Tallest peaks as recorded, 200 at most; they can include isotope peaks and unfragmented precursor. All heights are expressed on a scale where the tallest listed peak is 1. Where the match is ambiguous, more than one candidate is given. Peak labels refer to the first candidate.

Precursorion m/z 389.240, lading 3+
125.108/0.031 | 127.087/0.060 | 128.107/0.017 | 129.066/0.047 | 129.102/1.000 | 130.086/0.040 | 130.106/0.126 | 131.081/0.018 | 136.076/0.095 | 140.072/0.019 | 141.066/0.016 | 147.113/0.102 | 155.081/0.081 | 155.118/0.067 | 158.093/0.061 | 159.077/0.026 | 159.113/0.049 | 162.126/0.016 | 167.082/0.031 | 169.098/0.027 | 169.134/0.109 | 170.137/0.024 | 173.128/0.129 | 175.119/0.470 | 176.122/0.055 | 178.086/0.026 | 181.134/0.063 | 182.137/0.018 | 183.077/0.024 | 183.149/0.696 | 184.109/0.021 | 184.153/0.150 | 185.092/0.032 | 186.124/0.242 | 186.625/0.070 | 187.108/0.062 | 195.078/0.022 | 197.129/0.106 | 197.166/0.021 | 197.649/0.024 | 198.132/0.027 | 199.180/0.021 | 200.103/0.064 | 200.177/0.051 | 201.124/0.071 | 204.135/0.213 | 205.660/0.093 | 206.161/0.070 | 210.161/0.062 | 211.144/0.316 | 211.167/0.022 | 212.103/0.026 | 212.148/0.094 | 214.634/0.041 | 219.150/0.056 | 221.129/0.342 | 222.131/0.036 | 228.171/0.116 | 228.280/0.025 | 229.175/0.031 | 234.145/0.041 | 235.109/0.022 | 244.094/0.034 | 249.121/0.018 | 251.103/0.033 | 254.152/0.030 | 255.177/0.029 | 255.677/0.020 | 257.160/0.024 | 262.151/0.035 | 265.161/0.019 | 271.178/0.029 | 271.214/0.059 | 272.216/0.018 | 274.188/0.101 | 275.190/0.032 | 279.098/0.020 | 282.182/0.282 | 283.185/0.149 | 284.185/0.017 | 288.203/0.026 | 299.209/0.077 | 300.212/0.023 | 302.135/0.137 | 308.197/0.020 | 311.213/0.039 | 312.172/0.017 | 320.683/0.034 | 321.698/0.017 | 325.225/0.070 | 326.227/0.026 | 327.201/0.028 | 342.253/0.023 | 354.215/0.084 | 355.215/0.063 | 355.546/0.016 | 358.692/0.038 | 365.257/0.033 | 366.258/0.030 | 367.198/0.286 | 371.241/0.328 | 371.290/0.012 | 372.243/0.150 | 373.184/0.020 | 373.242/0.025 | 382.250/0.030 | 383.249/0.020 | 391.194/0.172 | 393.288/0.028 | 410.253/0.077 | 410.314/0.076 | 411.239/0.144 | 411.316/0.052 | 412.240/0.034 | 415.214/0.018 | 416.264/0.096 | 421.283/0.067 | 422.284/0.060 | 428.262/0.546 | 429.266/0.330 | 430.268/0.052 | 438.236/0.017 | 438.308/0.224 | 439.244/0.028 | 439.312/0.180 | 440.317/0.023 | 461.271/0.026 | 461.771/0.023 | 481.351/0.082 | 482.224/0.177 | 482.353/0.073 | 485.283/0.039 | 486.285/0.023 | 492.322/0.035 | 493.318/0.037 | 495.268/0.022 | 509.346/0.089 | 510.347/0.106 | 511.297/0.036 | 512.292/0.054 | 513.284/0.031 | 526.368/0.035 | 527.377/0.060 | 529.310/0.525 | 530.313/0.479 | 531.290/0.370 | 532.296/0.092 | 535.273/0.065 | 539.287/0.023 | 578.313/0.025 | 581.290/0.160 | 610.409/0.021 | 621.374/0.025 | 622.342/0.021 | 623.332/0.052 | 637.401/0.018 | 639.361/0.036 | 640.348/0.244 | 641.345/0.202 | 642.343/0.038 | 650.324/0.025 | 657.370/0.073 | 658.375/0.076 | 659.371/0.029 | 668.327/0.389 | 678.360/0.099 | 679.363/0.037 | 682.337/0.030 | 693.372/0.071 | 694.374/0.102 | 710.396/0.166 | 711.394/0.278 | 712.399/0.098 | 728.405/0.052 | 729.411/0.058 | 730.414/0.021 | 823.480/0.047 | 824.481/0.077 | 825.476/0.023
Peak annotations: 158.09 -> y1-NH3, 175.12 -> y1, 176.12 -> y1 M+1, 186.12 -> y3^2, 186.63 -> y3^2 M+1, 200.18 -> a2, 210.16 -> b2-H2O, 211.14 -> b2-NH3, 212.15 -> b2-NH3 M+1, 214.63 -> y4^2, 228.17 -> b2, 229.18 -> b2 M+1, 254.15 -> GPV internal, 255.18 -> b5^2, 255.68 -> b5^2 M+1, 257.16 -> y2-NH3, 265.16 -> y5^2, 274.19 -> y2, 275.19 -> y2 M+1, 282.18 -> PIA internal, 308.20 -> b3-NH3, 325.23 -> b3, 326.23 -> b3 M+1, 354.22 -> y3-NH3, 371.24 -> y3, 372.24 -> y3 M+1, 410.25 -> y4-H2O, 410.31 -> a4, 411.24 -> y4-NH3, 412.24 -> y4-NH3 M+1, 421.28 -> b4-NH3, 428.26 -> y4, 429.27 -> y4 M+1, 430.27 -> y4 M+2, 438.31 -> b4, 481.35 -> a5, 492.32 -> b5-NH3, 509.35 -> b5, 511.30 -> y5-H2O, 529.31 -> y5, 637.40 -> b6, 639.36 -> y6-H2O, 640.35 -> y6-NH3, 657.37 -> y6, 710.40 -> y7-H2O, 728.41 -> y7, 823.48 -> y8-H2O
Suggested sequence: KVPIAQTGPVR (firm)
Modified residues: none
Formula: C52H92N16O14
Share of listed intensity explained: 36%
Cleavages seen: 9 of 10
Precursor neutral mass: 1164.698 Da

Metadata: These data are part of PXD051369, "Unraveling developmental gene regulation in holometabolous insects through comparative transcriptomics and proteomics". Origin (species): Bombyx mori. The sample: material: whole animal; time: egg, freshly laid (white); stage: egg. enzyme=trypsin. Spectra from Orbitrap Exploris 480, fragmentation method HCD.